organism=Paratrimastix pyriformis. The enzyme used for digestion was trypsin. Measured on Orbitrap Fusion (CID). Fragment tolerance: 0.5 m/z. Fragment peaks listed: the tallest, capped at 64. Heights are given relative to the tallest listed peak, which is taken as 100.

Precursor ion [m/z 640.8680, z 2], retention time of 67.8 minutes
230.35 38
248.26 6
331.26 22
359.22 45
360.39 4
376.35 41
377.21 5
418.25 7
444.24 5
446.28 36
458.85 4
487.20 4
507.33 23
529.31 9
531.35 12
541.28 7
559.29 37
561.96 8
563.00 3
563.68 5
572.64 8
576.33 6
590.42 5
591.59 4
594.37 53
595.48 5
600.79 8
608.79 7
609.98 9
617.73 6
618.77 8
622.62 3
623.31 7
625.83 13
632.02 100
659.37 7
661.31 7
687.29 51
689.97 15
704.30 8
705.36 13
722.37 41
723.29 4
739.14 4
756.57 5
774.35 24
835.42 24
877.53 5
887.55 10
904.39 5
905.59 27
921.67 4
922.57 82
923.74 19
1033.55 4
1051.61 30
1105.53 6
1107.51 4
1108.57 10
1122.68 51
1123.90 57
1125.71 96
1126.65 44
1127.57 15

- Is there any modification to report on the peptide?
  Yes, this peptide has a TMT 6/10/11-plex tag on the N-terminus and a TMT 6/10/11-plex tag on K7.

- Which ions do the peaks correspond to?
  376.35 -> y1 +K[+229.1629], 507.33 -> y2 +M, 594.37 -> y3 +S, 722.37 -> y4 +Q, 835.42 -> y5 +L, 922.57 -> y6 +S, 359.22 -> b1 +[+229.1629]-E, 446.28 -> b2 +S, 559.29 -> b3 +L, 687.29 -> b4 +Q, 774.35 -> b5 +S, 576.33 -> y3-H2O, 705.36 -> y4-NH3, 541.28 -> b3-H2O, 887.55 -> b6-H2O, 331.26 -> a1, 531.35 -> a3, 659.37 -> a4, 877.53 -> a6, 905.59 -> b6 or y6-NH3, 632.02 -> parent-H2O^2, 360.39 -> b1+i, 377.21 -> y1+i, 595.48 -> y3+i, 723.29 -> y4+i, 923.74 -> y6+i

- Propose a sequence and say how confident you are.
    [+229.1629]-ESLQSMK[+229.1629], high, 99%

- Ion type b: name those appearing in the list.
  b1, b2, b3, b4 and b5.

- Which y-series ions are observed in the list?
  y1, y2, y3, y4, y5 and y6.

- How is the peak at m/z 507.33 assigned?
  m/z 507.33 represents y2, namely the last 2 residues (MK), charge 1+.